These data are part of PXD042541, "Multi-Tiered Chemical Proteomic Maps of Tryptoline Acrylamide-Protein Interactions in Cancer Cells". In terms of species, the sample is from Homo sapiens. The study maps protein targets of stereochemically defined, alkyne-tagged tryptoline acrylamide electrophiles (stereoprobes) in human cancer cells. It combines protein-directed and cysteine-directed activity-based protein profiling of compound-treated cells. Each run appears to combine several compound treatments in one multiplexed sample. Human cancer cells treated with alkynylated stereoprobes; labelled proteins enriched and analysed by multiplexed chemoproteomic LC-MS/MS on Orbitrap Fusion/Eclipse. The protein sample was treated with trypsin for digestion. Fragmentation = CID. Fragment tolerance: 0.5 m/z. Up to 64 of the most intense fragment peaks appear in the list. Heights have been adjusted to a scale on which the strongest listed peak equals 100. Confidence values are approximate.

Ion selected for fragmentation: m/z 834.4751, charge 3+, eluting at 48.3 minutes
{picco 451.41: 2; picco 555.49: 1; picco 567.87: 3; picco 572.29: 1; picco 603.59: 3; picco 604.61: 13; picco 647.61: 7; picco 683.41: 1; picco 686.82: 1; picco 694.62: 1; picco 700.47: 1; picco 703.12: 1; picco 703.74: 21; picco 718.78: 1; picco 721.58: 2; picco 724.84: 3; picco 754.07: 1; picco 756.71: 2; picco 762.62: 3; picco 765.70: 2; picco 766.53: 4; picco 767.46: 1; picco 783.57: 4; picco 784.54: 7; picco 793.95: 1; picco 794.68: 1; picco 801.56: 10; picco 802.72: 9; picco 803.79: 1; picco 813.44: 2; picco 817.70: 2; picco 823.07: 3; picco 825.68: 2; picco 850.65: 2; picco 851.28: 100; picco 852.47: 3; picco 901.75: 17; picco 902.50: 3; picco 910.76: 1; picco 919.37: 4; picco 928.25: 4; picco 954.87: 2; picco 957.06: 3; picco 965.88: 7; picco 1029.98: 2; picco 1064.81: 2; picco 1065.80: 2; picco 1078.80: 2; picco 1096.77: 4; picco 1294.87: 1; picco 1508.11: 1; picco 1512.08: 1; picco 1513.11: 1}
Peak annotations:
m/z 647.61: y3 +PVK[TMTpro]
m/z 604.61: y8^2
m/z 703.74: y10^2 +PT
m/z 851.28: y13^2 +PPT
m/z 567.87: y13^3
m/z 901.75: y14^2 +T
m/z 965.88: y15^2 +Q
m/z 762.62: y18^3 +INQ
m/z 801.56: b7
m/z 1096.77: b10 +PPT
m/z 823.07: b15^2
m/z 928.25: b17^2 +PL
m/z 783.57: b7-18
m/z 784.54: b7-17
m/z 919.37: b17-18^2
Top hit: SEINQQTPPTPTPRPPLPVK[TMTpro] (99%)
PTMs: a TMTpro tag on K20; Molecular formula: C106[13C]7H186N28[15N]2O33; Monoisotopic mass: 2500.3974 Da; Mass error: +2.4 ppm; Bonds covered: 8 of 19; Observed mass: 2500.403 Da